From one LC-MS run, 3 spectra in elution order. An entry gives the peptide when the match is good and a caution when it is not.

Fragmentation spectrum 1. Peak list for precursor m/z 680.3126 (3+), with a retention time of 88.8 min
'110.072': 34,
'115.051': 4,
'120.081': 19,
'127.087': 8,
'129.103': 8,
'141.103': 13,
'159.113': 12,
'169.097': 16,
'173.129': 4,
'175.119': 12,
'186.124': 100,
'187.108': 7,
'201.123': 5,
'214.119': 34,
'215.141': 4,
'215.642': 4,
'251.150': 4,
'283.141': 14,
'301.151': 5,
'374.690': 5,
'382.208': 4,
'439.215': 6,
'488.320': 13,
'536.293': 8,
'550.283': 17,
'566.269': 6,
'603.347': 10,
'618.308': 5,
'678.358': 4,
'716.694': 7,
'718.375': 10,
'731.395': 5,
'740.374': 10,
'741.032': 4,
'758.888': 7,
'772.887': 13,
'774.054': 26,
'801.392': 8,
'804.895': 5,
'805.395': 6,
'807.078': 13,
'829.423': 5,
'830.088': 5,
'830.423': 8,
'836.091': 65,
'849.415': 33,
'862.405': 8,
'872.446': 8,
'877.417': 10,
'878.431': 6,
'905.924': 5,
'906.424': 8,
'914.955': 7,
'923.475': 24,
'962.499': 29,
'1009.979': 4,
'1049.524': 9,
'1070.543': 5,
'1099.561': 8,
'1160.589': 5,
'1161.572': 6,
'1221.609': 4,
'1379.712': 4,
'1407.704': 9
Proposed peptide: GGGGGGGGSFRGGGGGGGGSFRGGGR, uncertain or GGNSNGALC[Carbamidomethyl]HFPFLYNNR as its M+1 isotope, outside chance
Peak assignments, assuming the first: 175.119 [y1+], 877.417 [y21++], 905.924 [y22++], 115.051 [b2+], 718.375 [y7-H2O+], 120.081 [F immonium], 906.424 [y22++ M+1]
Likely also present: NVSVTAYRPLGGSGGGFHLMDDTVIR/4 at m/z 680.60, with 214.119 [b2+], 301.151 [b3+], 488.320 [y4+], 603.347 [y5+], 849.415 [y7+], 962.499 [y8+], 1099.561 [y9+]

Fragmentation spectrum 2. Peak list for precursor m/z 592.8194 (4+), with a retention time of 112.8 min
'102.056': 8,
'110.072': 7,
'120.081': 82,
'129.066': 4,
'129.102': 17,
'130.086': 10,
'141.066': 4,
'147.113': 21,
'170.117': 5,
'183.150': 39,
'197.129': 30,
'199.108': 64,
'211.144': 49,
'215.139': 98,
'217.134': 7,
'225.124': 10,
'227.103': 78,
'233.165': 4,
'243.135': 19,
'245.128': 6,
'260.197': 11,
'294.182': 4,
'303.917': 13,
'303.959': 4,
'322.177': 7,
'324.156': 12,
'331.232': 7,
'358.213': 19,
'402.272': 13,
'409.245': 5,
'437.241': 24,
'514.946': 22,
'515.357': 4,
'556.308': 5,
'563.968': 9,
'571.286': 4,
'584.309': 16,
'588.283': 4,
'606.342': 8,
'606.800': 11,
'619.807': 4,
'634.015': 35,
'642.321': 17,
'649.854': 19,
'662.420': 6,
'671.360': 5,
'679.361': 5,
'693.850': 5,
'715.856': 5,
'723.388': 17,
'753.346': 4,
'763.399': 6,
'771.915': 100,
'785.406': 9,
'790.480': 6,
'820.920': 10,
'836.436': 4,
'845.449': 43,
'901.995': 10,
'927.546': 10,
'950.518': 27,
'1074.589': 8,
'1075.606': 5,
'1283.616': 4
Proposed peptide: ELPEPLFPFSHFHQFIAAIK, secure
Order not fixed by the main ion series: E1-L2, P3-E4, H11-F12
Peak assignments: 147.113 [y1+], 260.197 [y2+], 331.232 [y3+], 402.272 [y4+], 515.357 [y5+], 662.420 [y6+], 790.480 [y7+], 927.546 [y8+], 606.342 [y10++], 649.854 [y11++], 723.388 [y12++], 771.915 [y13++], 514.946 [y13+++], 845.449 [y14++], 563.968 [y14+++], 901.995 [y15++], 950.518 [y16++], 634.015 [y16+++], 243.135 [b2+], 679.361 [b6+], 129.102 [y1-H2O+], 130.086 [y1-NH3+], 763.399 [y13-NH3++], 836.436 [y14-H2O++], 225.124 [b2-H2O+], 322.177 [b3-H2O+], 102.056 [a1+], 215.139 [a2+], 183.150 [int. LP-CO], 199.108 [int. PE-CO], 211.144 [int. LP], 217.134 [int. FP-CO], 227.103 [int. PE], 245.128 [int. FP], 324.156 [int. PEP], 358.213 [int. PLF], 437.241 [int. LPEP], 584.309 [int. PEPLF], 753.346 [int. PFSHFH], 110.072 [H immonium], 120.081 [F immonium]

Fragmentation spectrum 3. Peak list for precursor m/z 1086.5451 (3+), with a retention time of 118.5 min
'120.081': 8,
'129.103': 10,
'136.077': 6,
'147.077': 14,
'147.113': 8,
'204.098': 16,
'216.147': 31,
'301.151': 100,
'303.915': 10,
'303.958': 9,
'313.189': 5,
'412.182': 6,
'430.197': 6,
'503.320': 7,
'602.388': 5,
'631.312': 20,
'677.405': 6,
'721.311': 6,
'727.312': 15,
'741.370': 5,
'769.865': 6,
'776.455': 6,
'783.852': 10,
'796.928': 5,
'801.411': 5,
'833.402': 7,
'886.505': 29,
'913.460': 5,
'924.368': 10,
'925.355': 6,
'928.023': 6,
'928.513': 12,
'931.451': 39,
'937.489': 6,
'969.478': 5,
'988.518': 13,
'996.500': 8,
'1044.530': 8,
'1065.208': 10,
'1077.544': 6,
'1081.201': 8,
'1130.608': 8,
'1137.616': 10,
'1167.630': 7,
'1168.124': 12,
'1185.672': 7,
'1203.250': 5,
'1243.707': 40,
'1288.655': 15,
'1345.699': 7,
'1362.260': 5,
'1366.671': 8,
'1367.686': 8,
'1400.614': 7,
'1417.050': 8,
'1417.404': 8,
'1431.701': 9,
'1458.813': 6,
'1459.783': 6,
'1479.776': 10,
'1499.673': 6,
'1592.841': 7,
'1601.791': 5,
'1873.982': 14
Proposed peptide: TDM[Oxidation]ESSKEPGLFDLVIINDDLDKAYATLK, probable
Order not fixed by the main ion series: T1-E8, P9-D13, N18-D19, D20-L28
Peak assignments: 147.113 [y1+], 1137.616 [y10+], 1366.671 [y12+], 1479.776 [y13+], 1592.841 [y14+], 796.928 [y14++], 1167.630 [y21++], 924.368 [b8+], 727.312 [b13++], 783.852 [b14++], 833.402 [b15++], 129.103 [y1-H2O+], 776.455 [y7-H2O+], 1065.208 [precursor-CH4SO+++], 120.081 [F immonium], 136.077 [Y immonium], 1168.124 [y21++ M+1], 1367.686 [y12+ M+1]

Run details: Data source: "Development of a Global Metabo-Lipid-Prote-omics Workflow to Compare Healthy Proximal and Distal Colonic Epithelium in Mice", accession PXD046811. This sample is of Mus musculus origin. Sample details: genotype: wild type; health: healthy. Enzymatic digestion was performed using trypsin. These are HCD spectra acquired on Q Exactive HF-X.